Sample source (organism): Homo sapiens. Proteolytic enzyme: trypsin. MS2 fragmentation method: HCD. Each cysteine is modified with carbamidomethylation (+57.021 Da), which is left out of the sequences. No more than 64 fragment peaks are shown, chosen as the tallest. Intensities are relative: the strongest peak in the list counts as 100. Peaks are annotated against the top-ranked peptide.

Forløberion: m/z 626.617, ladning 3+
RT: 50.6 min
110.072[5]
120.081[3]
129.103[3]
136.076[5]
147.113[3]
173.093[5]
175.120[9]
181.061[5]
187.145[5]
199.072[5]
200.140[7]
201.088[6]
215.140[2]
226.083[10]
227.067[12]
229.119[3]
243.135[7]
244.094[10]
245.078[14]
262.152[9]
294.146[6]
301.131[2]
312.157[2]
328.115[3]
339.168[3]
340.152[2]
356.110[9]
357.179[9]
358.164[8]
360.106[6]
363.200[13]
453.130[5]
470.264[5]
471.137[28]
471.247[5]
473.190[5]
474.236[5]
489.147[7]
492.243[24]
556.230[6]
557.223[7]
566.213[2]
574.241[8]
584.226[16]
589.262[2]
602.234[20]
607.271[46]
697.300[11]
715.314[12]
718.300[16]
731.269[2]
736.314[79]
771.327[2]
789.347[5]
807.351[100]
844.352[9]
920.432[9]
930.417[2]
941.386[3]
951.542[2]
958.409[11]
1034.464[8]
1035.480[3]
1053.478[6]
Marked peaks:
173.093: internal AQ[+0.9840]-CO
175.120: y1
201.088: internal AQ[+0.9840]
215.140: internal IE-CO
226.083: internal EN-H2O
227.067: b2-H2O
229.119: internal DL
243.135: internal IE
244.094: internal EN
245.078: b2
262.152: y2
339.168: internal IEN-H2O
340.152: internal EDL-H2O
356.110: b3-H2O
357.179: internal IEN
358.164: internal EDL
360.106: internal DED
363.200: y3
470.264: internal LIEN
471.137: b4-H2O
471.247: internal EDLI
473.190: internal DEDL
474.236: y4-H2O
489.147: b4
492.243: y4
574.241: a5
584.226: b5-H2O
589.262: y5-H2O
602.234: b5
607.271: y5
697.300: b6-H2O
715.314: b6
718.300: y6-H2O
736.314: y6
789.347: y7-H2O
807.351: y7
920.432: y8
941.386: b8-NH3
958.409: b8
1053.478: b9-H2O
Assignment: EDEDLIENLAQ[+0.9840]DETSR (99%)
Share of listed intensity explained: 84%
Protein match: Protein Mdm4 (MDM4, O15151)
Location: 170-185
Species: Homo sapiens
Order not fixed by the main ion series: E1-D2, E3-D4, E7-N8